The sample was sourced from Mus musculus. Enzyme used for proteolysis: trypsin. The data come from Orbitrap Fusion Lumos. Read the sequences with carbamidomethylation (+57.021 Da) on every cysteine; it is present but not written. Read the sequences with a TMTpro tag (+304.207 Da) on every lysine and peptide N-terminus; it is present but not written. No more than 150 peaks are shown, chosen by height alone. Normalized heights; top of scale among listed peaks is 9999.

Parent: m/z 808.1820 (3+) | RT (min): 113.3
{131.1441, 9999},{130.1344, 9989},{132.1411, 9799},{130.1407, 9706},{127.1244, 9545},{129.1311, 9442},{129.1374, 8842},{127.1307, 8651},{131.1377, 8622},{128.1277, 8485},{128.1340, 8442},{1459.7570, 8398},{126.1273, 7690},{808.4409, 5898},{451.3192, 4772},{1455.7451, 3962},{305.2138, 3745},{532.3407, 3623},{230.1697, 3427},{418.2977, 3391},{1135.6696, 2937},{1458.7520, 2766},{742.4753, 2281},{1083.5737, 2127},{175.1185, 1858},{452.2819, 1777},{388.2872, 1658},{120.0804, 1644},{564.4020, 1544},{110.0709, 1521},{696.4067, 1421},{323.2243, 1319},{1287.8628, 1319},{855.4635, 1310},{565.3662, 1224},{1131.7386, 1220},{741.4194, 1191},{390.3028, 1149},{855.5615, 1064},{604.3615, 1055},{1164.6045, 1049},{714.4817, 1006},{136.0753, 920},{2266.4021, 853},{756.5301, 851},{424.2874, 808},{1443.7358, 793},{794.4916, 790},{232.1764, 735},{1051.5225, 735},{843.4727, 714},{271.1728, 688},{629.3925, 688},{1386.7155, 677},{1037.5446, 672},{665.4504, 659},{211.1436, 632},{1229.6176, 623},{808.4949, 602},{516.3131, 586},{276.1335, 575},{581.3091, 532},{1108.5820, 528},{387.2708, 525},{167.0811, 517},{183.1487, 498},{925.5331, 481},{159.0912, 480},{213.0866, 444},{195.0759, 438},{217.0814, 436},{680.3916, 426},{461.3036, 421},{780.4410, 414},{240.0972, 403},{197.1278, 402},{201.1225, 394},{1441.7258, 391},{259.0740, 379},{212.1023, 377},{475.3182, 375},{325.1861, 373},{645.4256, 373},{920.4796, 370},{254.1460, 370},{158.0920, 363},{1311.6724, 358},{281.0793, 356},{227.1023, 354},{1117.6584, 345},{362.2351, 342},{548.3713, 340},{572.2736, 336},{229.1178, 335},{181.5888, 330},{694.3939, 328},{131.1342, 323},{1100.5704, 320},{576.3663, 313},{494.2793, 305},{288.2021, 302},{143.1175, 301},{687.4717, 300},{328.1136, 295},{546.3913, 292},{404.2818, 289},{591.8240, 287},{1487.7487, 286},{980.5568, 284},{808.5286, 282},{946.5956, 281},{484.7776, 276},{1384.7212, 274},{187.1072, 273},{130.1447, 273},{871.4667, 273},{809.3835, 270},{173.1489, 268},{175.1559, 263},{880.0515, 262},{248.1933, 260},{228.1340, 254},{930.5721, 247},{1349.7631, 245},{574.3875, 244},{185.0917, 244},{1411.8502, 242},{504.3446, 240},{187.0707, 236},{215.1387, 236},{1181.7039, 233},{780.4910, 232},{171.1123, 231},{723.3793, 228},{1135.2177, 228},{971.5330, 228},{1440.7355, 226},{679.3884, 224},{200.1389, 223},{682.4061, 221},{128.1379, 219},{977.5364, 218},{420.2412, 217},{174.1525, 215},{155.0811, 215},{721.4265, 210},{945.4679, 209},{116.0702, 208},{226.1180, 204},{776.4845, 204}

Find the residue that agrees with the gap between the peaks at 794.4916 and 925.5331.
Measured gap 131.0415 versus residue mass 131.0405: a match to methionine (M).

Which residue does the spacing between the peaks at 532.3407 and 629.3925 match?
Observed 97.0518, residue mass 97.0528, matched to proline (P).

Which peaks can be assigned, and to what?
ion	m/z
y1	451.32
y2	564.40
y3	665.45
y4	794.49
y5	925.53
y7	1135.67
b1	418.30
b2	532.34
b3	629.39
b4	742.48
b5	855.56
b6	1287.86
y2-H2O	546.39
y4-H2O	776.48
y7-H2O	1117.66
a1	390.30
a2	504.34
a4	714.48
int NPI	325.19
int PLMET	572.27
int PIIK	756.53
intact tag	305.21
reporter	126.13
reporter	127.12
reporter	127.13
reporter	128.13
reporter	128.13
reporter	128.14
reporter	129.13
reporter	129.14
reporter	130.13
reporter	130.14
reporter	130.14
reporter	131.13
reporter	131.14
reporter	131.14
reporter	132.14

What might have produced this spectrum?
LNPIIKPLMETIK
Estimated confidence: near certain, 99%
Other possibilities: none close

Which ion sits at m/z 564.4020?
The peak at m/z 564.4020 is y2: the last 2 residues (IK), charge 1+.

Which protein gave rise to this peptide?
B-TFIID TATA-box binding protein associated factor 1 (Btaf1, E9QAE3), residues 873 to 885.

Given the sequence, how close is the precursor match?
The theoretical value, m/z 808.1811, yields a relative error of +1.1 ppm.